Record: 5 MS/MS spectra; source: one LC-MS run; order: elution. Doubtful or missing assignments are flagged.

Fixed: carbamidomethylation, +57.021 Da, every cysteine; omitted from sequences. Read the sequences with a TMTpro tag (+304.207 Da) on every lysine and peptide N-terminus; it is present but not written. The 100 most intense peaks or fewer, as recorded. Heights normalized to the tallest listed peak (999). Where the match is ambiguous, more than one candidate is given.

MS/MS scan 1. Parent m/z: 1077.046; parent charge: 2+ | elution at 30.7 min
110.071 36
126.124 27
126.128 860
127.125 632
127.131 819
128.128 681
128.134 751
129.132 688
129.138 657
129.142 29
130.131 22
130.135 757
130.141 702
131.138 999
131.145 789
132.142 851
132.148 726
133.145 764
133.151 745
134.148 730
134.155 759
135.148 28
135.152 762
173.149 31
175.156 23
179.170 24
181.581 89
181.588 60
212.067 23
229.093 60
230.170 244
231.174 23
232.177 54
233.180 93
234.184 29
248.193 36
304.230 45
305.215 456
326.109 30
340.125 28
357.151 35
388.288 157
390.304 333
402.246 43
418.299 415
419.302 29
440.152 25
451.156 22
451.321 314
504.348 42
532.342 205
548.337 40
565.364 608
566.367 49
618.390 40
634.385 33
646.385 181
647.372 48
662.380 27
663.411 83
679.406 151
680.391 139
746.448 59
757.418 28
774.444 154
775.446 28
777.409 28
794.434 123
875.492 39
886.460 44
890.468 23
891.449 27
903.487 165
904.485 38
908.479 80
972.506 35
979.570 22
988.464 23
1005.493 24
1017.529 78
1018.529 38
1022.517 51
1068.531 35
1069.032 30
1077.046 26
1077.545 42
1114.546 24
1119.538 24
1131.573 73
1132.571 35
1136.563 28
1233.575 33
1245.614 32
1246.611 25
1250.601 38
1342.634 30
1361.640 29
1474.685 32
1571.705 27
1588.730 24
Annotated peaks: 451.321 y1, 565.364 y2, 679.406 y3, 794.434 y4, 908.479 y5, 1022.517 y6, 1136.563 y7, 1250.601 y8, 418.299 b1, 532.342 b2, 646.385 b3, 774.444 b4, 903.487 b5, 1017.529 b6, 1131.573 b7, 1245.614 b8, 1474.685 b10, 1588.730 b11, 548.337 y2-17, 662.380 y3-17, 777.409 y4-17, 891.449 y5-17, 1005.493 y6-17, 1119.538 y7-17, 1233.575 y8-17, 1361.640 y9-18, 757.418 b4-17, 886.460 b5-17, 1114.546 b7-17, 1342.634 b9-17, 1571.705 b11-17, 390.304 a1, 504.348 a2, 618.390 a3, 746.448 a4, 875.492 a5, 1068.531 precursor-17(2+), 1077.046 precursor(2+), 229.093 int(NN), 357.151 int(NNQ), 305.215 intact tag, 126.124 tag reporter, 126.128 tag reporter, 127.125 tag reporter, 127.131 tag reporter, 128.128 tag reporter, 128.134 tag reporter, 129.132 tag reporter, 129.138 tag reporter, 129.142 tag reporter, 130.131 tag reporter, 130.135 tag reporter, 130.141 tag reporter, 131.138 tag reporter, 131.145 tag reporter, 132.142 tag reporter, 132.148 tag reporter, 133.145 tag reporter, 133.151 tag reporter, 134.148 tag reporter, 134.155 tag reporter, 135.148 tag reporter, 135.152 tag reporter, 419.302 b1 M+1, 566.367 y2 M+1, 775.446 b4 M+1, 904.485 b5 M+1, 1018.529 b6 M+1, 1069.032 precursor-17(2+) M+1, 1077.545 precursor(2+) M+1, 1132.571 b7 M+1, 1246.611 b8 M+1
Best hit: INNQENNNNN[Deamidated]NNK
Estimated probability: 60%
Could also be: INNQENNNNNN[Deamidated]NK, probability 40%
Precursor neutral mass: 2152.077 Da

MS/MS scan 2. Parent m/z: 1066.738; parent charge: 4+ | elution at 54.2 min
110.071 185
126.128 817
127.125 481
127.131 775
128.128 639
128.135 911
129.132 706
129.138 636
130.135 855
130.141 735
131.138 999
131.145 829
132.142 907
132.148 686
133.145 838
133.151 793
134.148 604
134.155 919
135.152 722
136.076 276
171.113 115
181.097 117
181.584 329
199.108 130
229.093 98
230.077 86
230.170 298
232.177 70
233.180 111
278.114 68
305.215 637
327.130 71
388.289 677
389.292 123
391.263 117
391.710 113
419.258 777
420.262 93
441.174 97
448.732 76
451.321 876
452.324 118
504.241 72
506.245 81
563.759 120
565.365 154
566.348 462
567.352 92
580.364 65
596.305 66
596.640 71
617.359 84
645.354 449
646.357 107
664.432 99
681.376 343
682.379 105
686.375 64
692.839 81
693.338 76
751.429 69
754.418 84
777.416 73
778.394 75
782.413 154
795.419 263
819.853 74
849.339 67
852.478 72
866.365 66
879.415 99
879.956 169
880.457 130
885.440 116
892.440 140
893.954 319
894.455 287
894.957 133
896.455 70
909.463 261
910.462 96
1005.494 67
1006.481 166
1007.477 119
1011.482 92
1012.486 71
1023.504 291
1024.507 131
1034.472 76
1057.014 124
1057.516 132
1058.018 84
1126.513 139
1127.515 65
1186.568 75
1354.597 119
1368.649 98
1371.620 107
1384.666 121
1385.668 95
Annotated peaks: 451.321 y1, 566.348 y2, 681.376 y3, 795.419 y4, 909.463 y5, 1023.504 y6, 1186.568 y7, 1384.666 y9, 692.839 y9(2+), 419.258 b1, 645.354 b3, 782.413 b4, 391.710 b4(2+), 896.455 b5, 448.732 b5(2+), 1011.482 b6, 506.245 b6(2+), 1126.513 b7, 563.759 b7(2+), 1354.597 b9, 893.954 b10(2+), 596.305 b10(3+), 1057.014 b13(2+), 778.394 y4-17, 892.440 y5-17, 1005.494 y6-18, 1006.481 y6-17, 885.440 b10-17(2+), 391.263 a1, 617.359 a3, 754.418 a4, 171.113 int(PT-28), 181.097 int(PT-18), 199.108 int(PT), 229.093 int(NN), 230.077 int(ND), 278.114 int(YN), 327.130 int(PND), 441.174 int(PNDN), 110.071 H immonium, 136.076 Y immonium, 305.215 intact tag, 126.128 tag reporter, 127.125 tag reporter, 127.131 tag reporter, 128.128 tag reporter, 128.135 tag reporter, 129.132 tag reporter, 129.138 tag reporter, 130.135 tag reporter, 130.141 tag reporter, 131.138 tag reporter, 131.145 tag reporter, 132.142 tag reporter, 132.148 tag reporter, 133.145 tag reporter, 133.151 tag reporter, 134.148 tag reporter, 134.155 tag reporter, 135.152 tag reporter, 420.262 b1 M+1, 452.324 y1 M+1, 567.352 y2 M+1, 596.640 b10(3+) M+1, 646.357 b3 M+1, 682.379 y3 M+1, 693.338 y9(2+) M+1, 894.455 b10(2+) M+1, 894.957 b10(2+) M+2, 910.462 y5 M+1, 1007.477 y6-17 M+1, 1012.486 b6 M+1, 1024.507 y6 M+1, 1057.516 b13(2+) M+1, 1058.018 b13(2+) M+2, 1127.515 b7 M+1, 1385.668 y9 M+1
Best hit: NPEHNDDNNKPNDNLT[Phospho]NDEPTYNNNDDK via the M+1 peak
Estimated probability: 70%
Could also be: NPEHNDDNNKPNDNLT[Phospho]N[Deamidated]DEPTYNNNDDK, probability 25%
Precursor neutral mass: 4262.923 Da (M+1 peak)

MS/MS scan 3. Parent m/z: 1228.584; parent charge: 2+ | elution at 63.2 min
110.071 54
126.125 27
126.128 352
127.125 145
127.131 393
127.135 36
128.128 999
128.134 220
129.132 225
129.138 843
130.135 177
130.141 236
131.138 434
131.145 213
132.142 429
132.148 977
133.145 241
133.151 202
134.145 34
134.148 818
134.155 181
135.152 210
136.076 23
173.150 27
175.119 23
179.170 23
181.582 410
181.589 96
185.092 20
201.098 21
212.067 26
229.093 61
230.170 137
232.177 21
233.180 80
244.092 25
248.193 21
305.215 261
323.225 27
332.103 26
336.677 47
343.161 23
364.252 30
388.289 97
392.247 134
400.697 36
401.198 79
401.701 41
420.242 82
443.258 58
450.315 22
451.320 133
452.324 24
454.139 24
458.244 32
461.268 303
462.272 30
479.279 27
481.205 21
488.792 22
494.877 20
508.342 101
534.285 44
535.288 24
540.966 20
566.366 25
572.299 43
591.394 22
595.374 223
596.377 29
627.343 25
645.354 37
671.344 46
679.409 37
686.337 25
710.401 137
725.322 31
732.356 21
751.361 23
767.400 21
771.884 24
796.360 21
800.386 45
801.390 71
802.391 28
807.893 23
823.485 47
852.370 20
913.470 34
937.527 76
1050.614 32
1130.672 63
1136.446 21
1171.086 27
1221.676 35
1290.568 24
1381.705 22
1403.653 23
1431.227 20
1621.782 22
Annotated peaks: 451.320 y1, 508.342 y2, 595.374 y3, 710.401 y4, 823.485 y5, 937.527 y6, 1050.614 y7, 1221.676 y9, 1381.705 y10, 392.247 b1, 461.268 b2-98, 645.354 b4-98, 725.322 b4-18, 796.360 b5-18, 364.252 a1, 332.103 int(CGN), 343.161 int(NID), 305.215 intact tag, 126.125 tag reporter, 126.128 tag reporter, 127.125 tag reporter, 127.131 tag reporter, 127.135 tag reporter, 128.128 tag reporter, 128.134 tag reporter, 129.132 tag reporter, 129.138 tag reporter, 130.135 tag reporter, 130.141 tag reporter, 131.138 tag reporter, 131.145 tag reporter, 132.142 tag reporter, 132.148 tag reporter, 133.145 tag reporter, 133.151 tag reporter, 134.145 tag reporter, 134.148 tag reporter, 134.155 tag reporter, 135.152 tag reporter, 452.324 y1 M+1, 462.272 b2-98 M+1, 596.377 y3 M+1
Best hit: SS[Phospho]PSASSSCGNINIDSGK
Estimated probability: 80%
Could also be: SSPS[Phospho]ASSSCGNINIDSGK, probability 15%
Precursor neutral mass: 2455.153 Da

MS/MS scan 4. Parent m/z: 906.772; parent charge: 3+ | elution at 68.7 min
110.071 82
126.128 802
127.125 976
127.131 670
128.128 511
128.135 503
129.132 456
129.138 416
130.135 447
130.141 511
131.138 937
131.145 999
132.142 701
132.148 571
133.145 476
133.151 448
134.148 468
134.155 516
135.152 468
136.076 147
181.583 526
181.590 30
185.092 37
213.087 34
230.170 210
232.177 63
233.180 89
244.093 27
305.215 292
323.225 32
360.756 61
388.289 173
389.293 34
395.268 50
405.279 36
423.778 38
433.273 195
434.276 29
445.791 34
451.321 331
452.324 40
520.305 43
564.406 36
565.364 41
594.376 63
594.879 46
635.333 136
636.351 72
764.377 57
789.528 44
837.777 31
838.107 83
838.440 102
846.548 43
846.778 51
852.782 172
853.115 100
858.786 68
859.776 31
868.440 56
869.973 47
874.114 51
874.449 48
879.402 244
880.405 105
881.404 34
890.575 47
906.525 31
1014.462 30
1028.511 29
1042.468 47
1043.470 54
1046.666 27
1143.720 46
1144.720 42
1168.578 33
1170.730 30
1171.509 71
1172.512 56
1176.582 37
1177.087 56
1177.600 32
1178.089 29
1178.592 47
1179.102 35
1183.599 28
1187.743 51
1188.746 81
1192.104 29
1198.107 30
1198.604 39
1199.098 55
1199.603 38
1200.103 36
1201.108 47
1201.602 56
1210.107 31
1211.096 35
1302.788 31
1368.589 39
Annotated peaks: 451.321 y1, 360.756 y3(2+), 433.273 b1, 520.305 b2, 635.333 b3, 764.377 b4, 879.402 b5, 1042.468 b6, 1171.509 b7, 789.528 y4-98, 395.268 y4-98(2+), 890.575 y5-98, 445.791 y5-98(2+), 1187.743 y8-98, 594.376 y8-98(2+), 1368.589 b9-64, 405.279 a1, 136.076 Y immonium, 305.215 intact tag, 126.128 tag reporter, 127.125 tag reporter, 127.131 tag reporter, 128.128 tag reporter, 128.135 tag reporter, 129.132 tag reporter, 129.138 tag reporter, 130.135 tag reporter, 130.141 tag reporter, 131.138 tag reporter, 131.145 tag reporter, 132.142 tag reporter, 132.148 tag reporter, 133.145 tag reporter, 133.151 tag reporter, 134.148 tag reporter, 134.155 tag reporter, 135.152 tag reporter, 434.276 b1 M+1, 452.324 y1 M+1, 594.879 y8-98(2+) M+1, 880.405 b5 M+1, 881.404 b5 M+2, 1043.470 b6 M+1, 1172.512 b7 M+1, 1188.746 y8-98 M+1
Best hit: QSDEDYEM[Oxidation]NPSITS[Phospho]LRK via the M+1 peak
Estimated probability: 90%
Formula: C99[13C]14H184N25[15N]4O43PS | Bonds covered: 9 of 16 | Precursor neutral mass: 2717.294 Da (M+1 peak)

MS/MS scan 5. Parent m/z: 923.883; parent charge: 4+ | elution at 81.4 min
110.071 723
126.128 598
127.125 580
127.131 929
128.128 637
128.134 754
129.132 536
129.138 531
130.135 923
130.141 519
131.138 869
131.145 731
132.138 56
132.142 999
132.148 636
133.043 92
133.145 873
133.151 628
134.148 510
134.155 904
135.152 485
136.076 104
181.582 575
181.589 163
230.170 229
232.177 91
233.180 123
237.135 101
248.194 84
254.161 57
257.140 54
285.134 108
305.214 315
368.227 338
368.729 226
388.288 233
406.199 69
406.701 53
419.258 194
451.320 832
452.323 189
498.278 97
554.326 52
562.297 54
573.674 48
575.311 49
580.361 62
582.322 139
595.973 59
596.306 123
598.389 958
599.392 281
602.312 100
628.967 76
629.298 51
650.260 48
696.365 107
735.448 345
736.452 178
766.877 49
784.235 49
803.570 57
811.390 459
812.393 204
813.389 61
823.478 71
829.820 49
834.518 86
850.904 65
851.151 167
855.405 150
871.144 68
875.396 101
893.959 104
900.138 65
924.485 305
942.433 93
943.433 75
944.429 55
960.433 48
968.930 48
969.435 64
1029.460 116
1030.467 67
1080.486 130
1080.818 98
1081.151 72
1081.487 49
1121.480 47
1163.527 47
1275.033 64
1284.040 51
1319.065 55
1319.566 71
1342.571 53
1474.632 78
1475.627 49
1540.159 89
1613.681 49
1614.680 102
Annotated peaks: 451.320 y1, 598.389 y2, 735.448 y3, 368.227 y3(2+), 834.518 y4, 562.297 y6(2+), 419.258 b1, 582.322 b2, 696.365 b3, 811.390 b4, 942.433 b5, 1029.460 b6, 1613.681 b12-98, 554.326 a2, 237.135 int(VH), 254.161 int(PR), 257.140 int(HF-28), 285.134 int(HF), 110.071 H immonium, 133.043 C(cam) immonium, 136.076 Y immonium, 305.214 intact tag, 126.128 tag reporter, 127.125 tag reporter, 127.131 tag reporter, 128.128 tag reporter, 128.134 tag reporter, 129.132 tag reporter, 129.138 tag reporter, 130.135 tag reporter, 130.141 tag reporter, 131.138 tag reporter, 131.145 tag reporter, 132.138 tag reporter, 132.142 tag reporter, 132.148 tag reporter, 133.145 tag reporter, 133.151 tag reporter, 134.148 tag reporter, 134.155 tag reporter, 135.152 tag reporter, 368.729 y3(2+) M+1, 452.323 y1 M+1, 599.392 y2 M+1, 736.452 y3 M+1, 812.393 b4 M+1, 813.389 b4 M+2, 943.433 b5 M+1, 944.429 b5 M+2, 1030.467 b6 M+1
Best hit: NYNDMSTNNDGT[Phospho]PRS[Phospho]AAS[Phospho]EECVHFK
Estimated probability: 75%
Could also be: NYNDMST[Phospho]NNDGTPRS[Phospho]AAS[Phospho]EECVHFK, probability 5%
Precursor neutral mass: 3691.503 Da

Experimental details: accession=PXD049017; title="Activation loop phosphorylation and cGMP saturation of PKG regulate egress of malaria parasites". The sample was sourced from Plasmodium falciparum 3D7. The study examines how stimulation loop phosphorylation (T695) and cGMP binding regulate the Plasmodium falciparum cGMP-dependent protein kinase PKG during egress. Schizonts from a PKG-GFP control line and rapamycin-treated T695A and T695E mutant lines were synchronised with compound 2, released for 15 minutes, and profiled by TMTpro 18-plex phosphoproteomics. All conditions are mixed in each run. Experimental condition: strain: 3D7; material: schizonts; treatment: compound 2 for 2 h then washout for 15 min; extract: phosphopeptides (SMOAC TiO2 and Fe-NTA), high pH reversed-phase fraction; tmt mix: PKG-GFP control, pkg T695A and pkg T695E lines (rapamycin treated), 3 biological x 2 technical replicates; fraction: 4. Proteins were proteolysed with trypsin. MS instrument: Orbitrap Eclipse | fragmentation: HCD.